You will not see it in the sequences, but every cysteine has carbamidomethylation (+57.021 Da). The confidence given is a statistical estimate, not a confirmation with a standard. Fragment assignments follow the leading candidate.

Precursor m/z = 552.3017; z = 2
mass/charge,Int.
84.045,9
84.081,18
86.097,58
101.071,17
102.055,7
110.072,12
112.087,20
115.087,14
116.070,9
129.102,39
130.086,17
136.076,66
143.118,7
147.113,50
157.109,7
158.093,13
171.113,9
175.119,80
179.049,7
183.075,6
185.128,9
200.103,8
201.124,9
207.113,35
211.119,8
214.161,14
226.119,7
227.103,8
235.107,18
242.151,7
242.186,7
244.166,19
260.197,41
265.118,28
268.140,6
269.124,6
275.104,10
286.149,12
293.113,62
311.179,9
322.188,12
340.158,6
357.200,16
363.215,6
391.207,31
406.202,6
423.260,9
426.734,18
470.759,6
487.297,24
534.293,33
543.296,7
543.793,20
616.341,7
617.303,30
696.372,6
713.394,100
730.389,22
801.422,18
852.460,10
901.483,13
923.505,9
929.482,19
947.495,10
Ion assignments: y1 +R = 175.119, y4 +IAQ = 487.297, y5 +E = 616.341, y6 +P = 713.394, y6^2 = 357.200, b2 +YA = 235.107, b3 +R = 391.207, b5 +PE = 617.303, b6 +I = 730.389, b7 +A = 801.422, b8 +Q = 929.482, y1-H2O = 157.109, y1-NH3 = 158.093, y2-NH3 = 286.149, y6-NH3 = 696.372, y7-NH3 = 852.460, y7-NH3^2 = 426.734, y8-NH3 = 923.505, a2 = 207.113, a3 = 363.215, a8 = 901.483, precursor-H2O^2 = 543.296, precursor-NH3^2 = 543.793, int. IA = 185.128, int. AQ = 200.103, int. PE = 227.103, imm E-H2O = 84.045, imm L/I = 86.097, imm Q = 101.071, imm E = 102.055, imm R-NH3 = 112.087, imm Y = 136.076
Assignment: YARPEIAQR
Confidence: 99%
Lower-ranked matches: nothing close
Calculated mass: 1102.5883 Da | Precursor mass error: +0.5 ppm | Share of listed intensity explained: 59% | Species: Mus musculus | Measured neutral mass: 1102.589 Da | Specificity: one end was not made by the enzyme | Residues whose order the peaks leave open: Y1-A2

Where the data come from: Species in the dataset: Bos taurus and Mus musculus. Experimental condition: material: retina serial section; section number: 3. The enzyme used for digestion was trypsin. MS/MS on Q Exactive HF, fragmentation by HCD.